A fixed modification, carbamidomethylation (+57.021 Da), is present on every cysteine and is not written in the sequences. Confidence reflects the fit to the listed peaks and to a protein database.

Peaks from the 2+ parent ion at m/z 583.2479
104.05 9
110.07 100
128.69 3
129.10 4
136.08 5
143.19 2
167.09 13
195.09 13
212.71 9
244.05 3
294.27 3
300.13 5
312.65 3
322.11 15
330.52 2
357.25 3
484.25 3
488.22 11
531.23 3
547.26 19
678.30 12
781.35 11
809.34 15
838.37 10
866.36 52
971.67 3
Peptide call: RFQDMMGHGS
ID confidence: leaning, 75%
Assignments: 104.05: imm. M, 110.07: imm. H, 167.09: internal GH-CO, 195.09: internal GH, 300.13: y3, 547.26: b4, 678.30: b5, 781.35: a6, 809.34: b6, 838.37: a7, 866.36: b7

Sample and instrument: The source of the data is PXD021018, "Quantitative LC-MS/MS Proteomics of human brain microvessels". Biological source: Homo sapiens. Sample conditions: material: brain microvessels; extract: tryptic peptides (FASP). The digestion used trypsin. Instrument: Q Exactive HF (fragmentation by HCD).